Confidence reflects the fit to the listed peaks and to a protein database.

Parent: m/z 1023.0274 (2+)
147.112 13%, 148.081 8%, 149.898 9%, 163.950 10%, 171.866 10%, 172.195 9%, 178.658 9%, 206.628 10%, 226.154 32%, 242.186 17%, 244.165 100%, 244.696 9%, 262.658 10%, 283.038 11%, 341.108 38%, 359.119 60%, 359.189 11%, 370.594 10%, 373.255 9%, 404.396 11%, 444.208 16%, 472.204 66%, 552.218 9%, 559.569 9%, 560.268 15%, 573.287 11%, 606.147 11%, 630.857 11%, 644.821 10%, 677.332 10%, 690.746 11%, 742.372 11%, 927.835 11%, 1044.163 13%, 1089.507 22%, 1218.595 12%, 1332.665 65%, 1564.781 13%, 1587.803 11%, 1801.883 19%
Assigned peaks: y1 +K (147.112) | y2 +P (244.165) | y3 +D (359.189) | y5 +DV (573.287) | y12 (1332.665) | b3 +[Formyl]-NTD (359.119) | b4 +I (472.204) | b16 (1801.883) | y2-H2O (226.154) | y11-NH3 (1218.595) | b3-H2O (341.108) | a4 (444.208) | internal LK (242.186) | internal PDYLA (560.268)
What it could be:
1) [Formyl]-NTDILKPDYLATVDVDPK: possible
Measured neutral mass: 2044.040 Da

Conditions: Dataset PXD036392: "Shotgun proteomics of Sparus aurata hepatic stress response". The biological source of the sample is Sparus aurata. Conditions of this sample: material: liver; trial: hypoxia; time: 48 h. The sample was digested using trypsin. Instrument = Q Exactive.